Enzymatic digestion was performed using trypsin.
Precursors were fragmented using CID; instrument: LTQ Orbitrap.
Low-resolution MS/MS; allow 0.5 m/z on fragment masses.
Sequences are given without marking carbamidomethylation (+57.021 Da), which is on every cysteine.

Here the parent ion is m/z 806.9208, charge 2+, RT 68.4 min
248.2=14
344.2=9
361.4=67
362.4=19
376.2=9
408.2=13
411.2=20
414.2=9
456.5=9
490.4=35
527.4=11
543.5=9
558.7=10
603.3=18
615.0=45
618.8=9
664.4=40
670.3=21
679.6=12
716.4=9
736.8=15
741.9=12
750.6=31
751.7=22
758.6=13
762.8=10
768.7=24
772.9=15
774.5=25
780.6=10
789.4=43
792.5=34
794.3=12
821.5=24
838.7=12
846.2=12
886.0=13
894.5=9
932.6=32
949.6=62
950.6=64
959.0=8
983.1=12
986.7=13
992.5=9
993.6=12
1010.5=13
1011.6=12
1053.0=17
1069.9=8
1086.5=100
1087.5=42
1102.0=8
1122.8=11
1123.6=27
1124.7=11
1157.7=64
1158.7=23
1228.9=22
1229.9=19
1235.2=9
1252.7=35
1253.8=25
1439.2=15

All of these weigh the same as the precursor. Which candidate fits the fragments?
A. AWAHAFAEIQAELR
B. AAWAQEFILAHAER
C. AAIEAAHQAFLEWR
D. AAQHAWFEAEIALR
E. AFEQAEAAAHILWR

Which one? C, AAIEAAHQAFLEWR. Number of matched b and y ions: 1 for A, 3 for B, 20 for C, 3 for D and 3 for E.

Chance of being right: 0.99
Assignments: 344.2: y2-NH3+; 361.4: y2+; 362.4: y2+ iso1; 456.5: b5+; 490.4: y3+; 527.4: b6+; 603.3: y4+; 615.0: y10++; 664.4: b7+; 679.6: y11++; 750.6: y5+; 774.5: b8-H2O+; 792.5: b8+; 821.5: y6+; 949.6: y7+; 992.5: b10-H2O+; 993.6: b10-NH3+; 1010.5: b10+; 1086.5: y8+; 1087.5: y8+ iso1; 1123.6: b11+; 1124.7: b11+ iso1; 1157.7: y9+; 1158.7: y9+ iso1; 1228.9: y10+; 1229.9: y10+ iso1; 1252.7: b12+; 1253.8: b12+ iso1